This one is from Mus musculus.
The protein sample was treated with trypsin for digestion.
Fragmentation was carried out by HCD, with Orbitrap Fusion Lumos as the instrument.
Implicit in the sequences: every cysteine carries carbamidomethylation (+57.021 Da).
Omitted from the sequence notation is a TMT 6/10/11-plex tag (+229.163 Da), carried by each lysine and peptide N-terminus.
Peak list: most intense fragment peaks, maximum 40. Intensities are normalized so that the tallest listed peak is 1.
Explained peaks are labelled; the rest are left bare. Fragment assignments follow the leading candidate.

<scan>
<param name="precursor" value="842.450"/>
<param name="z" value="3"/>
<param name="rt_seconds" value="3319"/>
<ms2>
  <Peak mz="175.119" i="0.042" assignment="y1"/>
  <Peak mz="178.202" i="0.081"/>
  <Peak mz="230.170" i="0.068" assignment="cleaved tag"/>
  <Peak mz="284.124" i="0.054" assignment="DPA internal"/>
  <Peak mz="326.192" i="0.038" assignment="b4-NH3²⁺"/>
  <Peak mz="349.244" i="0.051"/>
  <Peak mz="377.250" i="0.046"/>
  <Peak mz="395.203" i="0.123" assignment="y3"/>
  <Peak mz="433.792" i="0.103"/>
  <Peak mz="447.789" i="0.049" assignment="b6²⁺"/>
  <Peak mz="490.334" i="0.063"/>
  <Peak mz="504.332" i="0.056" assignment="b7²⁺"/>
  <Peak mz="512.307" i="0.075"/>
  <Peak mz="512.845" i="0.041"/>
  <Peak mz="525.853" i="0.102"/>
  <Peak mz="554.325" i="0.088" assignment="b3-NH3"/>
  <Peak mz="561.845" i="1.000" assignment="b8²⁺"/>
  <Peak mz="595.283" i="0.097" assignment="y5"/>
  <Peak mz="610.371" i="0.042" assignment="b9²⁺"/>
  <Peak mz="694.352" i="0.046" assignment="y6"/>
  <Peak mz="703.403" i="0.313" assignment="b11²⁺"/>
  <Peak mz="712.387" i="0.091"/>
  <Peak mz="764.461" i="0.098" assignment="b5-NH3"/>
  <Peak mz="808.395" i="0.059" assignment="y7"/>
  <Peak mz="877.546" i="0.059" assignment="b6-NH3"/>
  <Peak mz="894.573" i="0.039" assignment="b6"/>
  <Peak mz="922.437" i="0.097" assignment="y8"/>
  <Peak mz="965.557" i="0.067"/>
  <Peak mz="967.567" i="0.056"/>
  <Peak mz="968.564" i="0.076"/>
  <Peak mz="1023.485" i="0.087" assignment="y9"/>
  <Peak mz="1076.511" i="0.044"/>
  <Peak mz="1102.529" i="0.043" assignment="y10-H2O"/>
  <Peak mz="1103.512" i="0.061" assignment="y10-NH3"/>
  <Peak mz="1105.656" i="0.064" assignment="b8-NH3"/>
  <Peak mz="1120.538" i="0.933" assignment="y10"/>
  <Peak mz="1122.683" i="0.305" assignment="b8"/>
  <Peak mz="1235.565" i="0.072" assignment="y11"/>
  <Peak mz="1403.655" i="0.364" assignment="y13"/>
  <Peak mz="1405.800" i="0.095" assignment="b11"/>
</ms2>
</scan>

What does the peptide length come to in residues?
Peptide length = 21 residues.

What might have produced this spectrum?
GQRPIILDPADPTNNVAEGYR (very high, 99%)

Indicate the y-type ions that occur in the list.
y1, y3, y5, y6, y7, y8, y9, y10, y11 and y13.

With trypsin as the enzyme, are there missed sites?
No, none.

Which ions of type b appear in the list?
b6, b7, b8, b9 and b11.